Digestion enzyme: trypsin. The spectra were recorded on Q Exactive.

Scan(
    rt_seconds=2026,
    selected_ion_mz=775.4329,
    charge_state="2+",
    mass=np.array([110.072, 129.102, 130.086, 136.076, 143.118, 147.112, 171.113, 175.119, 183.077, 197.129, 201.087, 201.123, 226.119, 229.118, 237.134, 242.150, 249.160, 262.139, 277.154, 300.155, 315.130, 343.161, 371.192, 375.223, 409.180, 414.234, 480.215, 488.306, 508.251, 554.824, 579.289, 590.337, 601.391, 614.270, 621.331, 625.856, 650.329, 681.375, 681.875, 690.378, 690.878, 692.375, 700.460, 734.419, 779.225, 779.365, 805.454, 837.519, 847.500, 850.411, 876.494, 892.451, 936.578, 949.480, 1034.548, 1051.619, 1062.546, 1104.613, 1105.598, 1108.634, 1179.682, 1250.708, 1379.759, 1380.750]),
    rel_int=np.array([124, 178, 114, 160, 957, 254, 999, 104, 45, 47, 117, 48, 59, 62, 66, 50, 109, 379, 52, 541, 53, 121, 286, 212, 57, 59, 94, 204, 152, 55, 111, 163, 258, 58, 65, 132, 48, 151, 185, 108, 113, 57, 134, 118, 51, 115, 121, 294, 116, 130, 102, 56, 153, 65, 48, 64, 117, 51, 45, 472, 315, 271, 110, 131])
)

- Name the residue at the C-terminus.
  K = lysine.

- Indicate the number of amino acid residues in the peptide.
  Length: 15 residues.

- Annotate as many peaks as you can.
  147.112 → y1 +K
262.139 → y2 +D
375.223 → y3 +L
488.306 → y4 +L
601.391 → y5 +L
700.460 → y6 +V
837.519 → y7 +H
936.578 → y8 +V
1051.619 → y9 +D
1108.634 → y10 +G
554.824 → y10 2+
1179.682 → y11 +A
590.337 → y11 2+
1250.708 → y12 +A
625.856 → y12 2+
1379.759 → y13 +E
690.378 → y13 2+
171.113 → b2 +AV
300.155 → b3 +E
371.192 → b4 +A
614.270 → b7 +AGD
850.411 → b9 +VH
949.480 → b10 +V
1062.546 → b11 +L
129.102 → y1-H2O
130.086 → y1-NH3
681.375 → y13-H2O 2+
681.875 → y13-NH3 2+
143.118 → a2
183.077 → int EA-H2O
201.087 → int EA
201.123 → int VE-CO
229.118 → int VE
237.134 → int VH
315.130 → int AAGD
343.161 → int AGDV
409.180 → int GDVH
110.072 → Imm-H
690.878 → y13 2+ isotope

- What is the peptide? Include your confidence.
  AVEAAGDVHVLLLDK (almost certain, 99%)